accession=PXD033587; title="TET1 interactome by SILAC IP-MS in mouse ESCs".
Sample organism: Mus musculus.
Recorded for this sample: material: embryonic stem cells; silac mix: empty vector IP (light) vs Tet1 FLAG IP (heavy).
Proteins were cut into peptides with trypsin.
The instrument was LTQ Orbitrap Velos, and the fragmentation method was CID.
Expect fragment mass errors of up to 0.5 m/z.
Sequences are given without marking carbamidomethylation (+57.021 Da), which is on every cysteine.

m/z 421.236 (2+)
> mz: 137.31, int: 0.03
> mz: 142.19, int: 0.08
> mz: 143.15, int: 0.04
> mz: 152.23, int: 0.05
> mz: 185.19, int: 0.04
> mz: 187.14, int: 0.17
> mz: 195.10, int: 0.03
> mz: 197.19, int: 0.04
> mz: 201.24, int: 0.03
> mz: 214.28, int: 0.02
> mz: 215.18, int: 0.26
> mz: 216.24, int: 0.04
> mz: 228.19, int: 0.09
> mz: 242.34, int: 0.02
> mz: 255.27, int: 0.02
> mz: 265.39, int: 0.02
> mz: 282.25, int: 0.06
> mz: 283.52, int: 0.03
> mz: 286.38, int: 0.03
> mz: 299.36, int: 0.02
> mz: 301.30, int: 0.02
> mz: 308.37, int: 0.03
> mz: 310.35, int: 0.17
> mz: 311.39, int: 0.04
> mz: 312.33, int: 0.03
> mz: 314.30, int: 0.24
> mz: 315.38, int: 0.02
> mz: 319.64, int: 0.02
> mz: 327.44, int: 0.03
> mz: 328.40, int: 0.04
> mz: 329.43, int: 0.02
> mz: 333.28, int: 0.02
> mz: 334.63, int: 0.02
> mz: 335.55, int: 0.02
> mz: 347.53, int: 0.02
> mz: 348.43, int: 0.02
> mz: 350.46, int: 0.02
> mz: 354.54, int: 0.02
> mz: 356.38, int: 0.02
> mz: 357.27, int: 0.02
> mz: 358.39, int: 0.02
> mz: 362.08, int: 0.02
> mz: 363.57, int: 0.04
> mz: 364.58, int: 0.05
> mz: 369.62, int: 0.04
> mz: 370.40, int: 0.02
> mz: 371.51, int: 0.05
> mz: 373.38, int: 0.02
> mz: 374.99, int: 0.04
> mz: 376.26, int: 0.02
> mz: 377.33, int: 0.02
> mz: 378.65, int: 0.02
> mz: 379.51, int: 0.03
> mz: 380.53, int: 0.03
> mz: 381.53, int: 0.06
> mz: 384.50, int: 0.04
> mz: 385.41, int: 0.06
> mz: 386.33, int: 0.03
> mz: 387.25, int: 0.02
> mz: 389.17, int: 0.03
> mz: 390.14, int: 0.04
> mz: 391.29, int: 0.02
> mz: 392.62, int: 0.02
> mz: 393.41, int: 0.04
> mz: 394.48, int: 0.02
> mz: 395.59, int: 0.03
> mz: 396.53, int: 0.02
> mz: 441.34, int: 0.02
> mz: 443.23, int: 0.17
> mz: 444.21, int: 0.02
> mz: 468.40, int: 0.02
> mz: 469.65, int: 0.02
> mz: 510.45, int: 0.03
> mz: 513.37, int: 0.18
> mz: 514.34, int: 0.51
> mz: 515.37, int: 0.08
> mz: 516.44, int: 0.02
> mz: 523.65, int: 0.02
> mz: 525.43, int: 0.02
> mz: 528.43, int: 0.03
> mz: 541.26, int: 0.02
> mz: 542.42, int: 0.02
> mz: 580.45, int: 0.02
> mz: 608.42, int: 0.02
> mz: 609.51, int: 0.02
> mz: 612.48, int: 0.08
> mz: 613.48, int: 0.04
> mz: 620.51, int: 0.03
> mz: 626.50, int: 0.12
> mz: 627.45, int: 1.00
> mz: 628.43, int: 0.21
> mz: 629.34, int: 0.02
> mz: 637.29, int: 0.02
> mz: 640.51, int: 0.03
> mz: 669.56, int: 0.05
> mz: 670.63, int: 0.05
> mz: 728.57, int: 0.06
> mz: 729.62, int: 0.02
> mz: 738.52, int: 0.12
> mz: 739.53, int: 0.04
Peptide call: LTALEER(+10.01) - 0.80; alternatively LTLAEER(+10.01) - 0.15
Two adjacent residues could be the other way round.
Interpreted peaks (top candidate):
185.19 → y1
314.30 → y2
443.23 → y3
627.45 → y5
728.57 → y6
215.18 → b2
286.38 → b3
528.43 → b5
197.19 → b2-H2O
510.45 → b5-H2O
187.14 → a2
444.21 → y3+i
628.43 → y5+i
729.62 → y6+i